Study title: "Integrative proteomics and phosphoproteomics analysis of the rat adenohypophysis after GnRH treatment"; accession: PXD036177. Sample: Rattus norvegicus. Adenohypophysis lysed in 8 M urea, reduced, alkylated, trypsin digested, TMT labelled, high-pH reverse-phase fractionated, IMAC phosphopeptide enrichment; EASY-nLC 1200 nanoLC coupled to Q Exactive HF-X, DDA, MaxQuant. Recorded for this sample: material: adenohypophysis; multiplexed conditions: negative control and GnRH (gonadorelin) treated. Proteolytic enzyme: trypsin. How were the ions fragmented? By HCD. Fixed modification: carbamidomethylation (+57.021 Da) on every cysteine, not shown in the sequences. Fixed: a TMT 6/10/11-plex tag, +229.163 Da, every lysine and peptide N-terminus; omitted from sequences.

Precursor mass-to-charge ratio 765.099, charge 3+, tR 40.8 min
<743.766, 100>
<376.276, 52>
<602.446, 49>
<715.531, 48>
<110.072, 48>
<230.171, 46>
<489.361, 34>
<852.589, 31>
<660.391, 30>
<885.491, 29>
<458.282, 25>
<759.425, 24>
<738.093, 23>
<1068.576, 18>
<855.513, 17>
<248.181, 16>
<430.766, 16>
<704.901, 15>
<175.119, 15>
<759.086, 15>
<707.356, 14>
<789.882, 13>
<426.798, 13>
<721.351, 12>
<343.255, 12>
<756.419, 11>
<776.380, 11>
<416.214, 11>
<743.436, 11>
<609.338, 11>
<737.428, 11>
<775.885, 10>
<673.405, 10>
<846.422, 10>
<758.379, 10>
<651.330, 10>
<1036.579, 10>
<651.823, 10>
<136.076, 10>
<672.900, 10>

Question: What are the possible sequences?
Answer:
- LDALQDTGM[Oxidation]NHHLLLK 99%

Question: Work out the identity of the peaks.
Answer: 376.276 y1; 489.361 y2; 602.446 y3; 715.531 y4; 852.589 y5; 426.798 y5++; 704.901 y10++; 343.255 b1; 458.282 b2; 885.491 b6; 721.351 b11++; 789.882 b12++; 846.422 b13++; 672.900 y10-CH4SO++; 743.766 p-CH4SO+++; 759.425 p-NH3+++; 110.072 immonium H; 230.171 tag ion; 673.405 y10-CH4SO++ isotope

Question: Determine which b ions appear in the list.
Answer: b1, b2, b6, b11, b12 and b13.

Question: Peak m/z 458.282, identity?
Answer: Peak m/z 458.282 -> b2: the first 2 residues (LD), charge 1+.

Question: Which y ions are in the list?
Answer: y1, y2, y3, y4, y5 and y10.